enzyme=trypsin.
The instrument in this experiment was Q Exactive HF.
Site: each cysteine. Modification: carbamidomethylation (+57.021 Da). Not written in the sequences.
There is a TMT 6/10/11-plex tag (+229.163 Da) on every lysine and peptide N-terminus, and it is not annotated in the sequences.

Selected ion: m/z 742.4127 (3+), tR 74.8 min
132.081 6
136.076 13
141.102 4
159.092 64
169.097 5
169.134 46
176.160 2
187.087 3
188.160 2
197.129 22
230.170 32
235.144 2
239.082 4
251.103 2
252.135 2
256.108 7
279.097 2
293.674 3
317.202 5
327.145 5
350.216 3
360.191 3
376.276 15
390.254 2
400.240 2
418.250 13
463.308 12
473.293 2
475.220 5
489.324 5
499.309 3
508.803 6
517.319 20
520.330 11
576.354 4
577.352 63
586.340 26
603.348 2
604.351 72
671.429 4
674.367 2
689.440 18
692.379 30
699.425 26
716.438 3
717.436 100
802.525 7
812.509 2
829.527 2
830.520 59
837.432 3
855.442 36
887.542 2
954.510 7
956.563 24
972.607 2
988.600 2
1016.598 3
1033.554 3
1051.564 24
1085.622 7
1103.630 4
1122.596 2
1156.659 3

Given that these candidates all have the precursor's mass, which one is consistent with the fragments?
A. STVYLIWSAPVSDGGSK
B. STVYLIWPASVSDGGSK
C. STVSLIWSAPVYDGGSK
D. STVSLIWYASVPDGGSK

Choice C, STVSLIWSAPVYDGGSK.

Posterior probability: 99%
Labelled peaks: 136.076 is immonium Y, 141.102 is int. AP-CO, 159.092 is immonium W, 169.097 is int. AP, 169.134 is int. PV-CO, 197.129 is int. PV, 230.170 is cleaved tag, 251.103 is int. YD-CO, 279.097 is int. YD, 317.202 is b1, 360.191 is int. PVY, 376.276 is y1, 390.254 is a2, 400.240 is b2-H2O, 418.250 is b2, 463.308 is y2, 475.220 is int. PVYD, 489.324 is a3, 499.309 is b3-H2O, 517.319 is b3, 520.330 is y3, 576.354 is a4, 577.352 is y4, 586.340 is b4-H2O, 604.351 is b4, 674.367 is y5-H2O, 689.440 is a5, 692.379 is y5, 699.425 is b5-H2O, 717.436 is b5, 802.525 is a6, 812.509 is b6-H2O, 830.520 is b6, 837.432 is y6-H2O, 855.442 is y6, 954.510 is y7, 988.600 is a7, 1016.598 is b7, 1033.554 is y8-H2O, 1051.564 is y8, 1085.622 is b8-H2O, 1103.630 is b8, 1122.596 is y9, 1156.659 is b9-H2O